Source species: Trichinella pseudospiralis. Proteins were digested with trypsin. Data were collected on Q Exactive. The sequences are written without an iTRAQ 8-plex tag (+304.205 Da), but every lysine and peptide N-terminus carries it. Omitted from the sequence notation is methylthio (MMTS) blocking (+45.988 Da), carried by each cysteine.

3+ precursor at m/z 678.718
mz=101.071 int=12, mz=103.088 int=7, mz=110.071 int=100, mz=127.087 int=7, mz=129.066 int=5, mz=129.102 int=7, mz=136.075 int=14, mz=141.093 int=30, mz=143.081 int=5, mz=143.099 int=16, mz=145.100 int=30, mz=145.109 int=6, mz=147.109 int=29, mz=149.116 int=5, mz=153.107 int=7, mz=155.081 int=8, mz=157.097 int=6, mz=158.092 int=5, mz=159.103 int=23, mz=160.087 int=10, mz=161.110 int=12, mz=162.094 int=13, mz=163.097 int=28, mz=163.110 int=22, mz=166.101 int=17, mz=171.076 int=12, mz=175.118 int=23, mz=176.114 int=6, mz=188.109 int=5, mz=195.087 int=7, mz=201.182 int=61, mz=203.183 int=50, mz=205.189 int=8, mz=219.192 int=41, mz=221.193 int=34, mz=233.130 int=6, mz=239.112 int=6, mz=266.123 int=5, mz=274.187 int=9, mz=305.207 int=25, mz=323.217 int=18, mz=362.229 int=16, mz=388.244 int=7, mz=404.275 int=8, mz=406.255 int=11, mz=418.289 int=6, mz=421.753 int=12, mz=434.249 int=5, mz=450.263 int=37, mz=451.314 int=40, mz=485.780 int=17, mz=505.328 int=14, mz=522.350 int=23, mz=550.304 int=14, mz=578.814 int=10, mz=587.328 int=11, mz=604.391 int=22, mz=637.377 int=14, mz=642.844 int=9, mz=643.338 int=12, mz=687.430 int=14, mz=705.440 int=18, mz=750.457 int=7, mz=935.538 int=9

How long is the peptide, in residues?
Residue count: 14.

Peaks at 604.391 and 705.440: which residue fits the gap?
A gap of 101.049 fits threonine (T), residue mass 101.048.

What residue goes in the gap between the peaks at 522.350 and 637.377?
Spacing 115.027 -> aspartate (D), residue mass 115.027.

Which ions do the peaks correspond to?
110.07 -> imm. H; 451.31 -> y(1)+; 450.26 -> b(6)++; 522.35 -> y(2)+; 604.39 -> b(3)+; 705.44 -> b(4)+; 485.78 -> b(7)++; 505.33 -> b(2)+; 637.38 -> y(3)+; 687.43 -> b(4)-H2O+; 550.30 -> b(8)++; 101.07 -> imm. Q; 421.75 -> b(5)++; 406.26 -> b(1)+; 578.81 -> b(9)++; 935.54 -> y(6)+; 642.84 -> b(10)++; 750.46 -> y(4)+; 266.12 -> HGA internal

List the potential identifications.
* TVVTHGAEGQLDAK: 0.99

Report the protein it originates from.
Filamin-A (cher, A0A0V1EKM9), residues 2092 to 2105.

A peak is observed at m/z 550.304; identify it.
The peak at m/z 550.304 comes from b(8)++, that is, the first 8 residues (TVVTHGAE), charge 2+.

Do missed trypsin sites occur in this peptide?
No, none.

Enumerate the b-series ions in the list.
b1, b2, b3, b4, b5, b6, b7, b8, b9 and b10.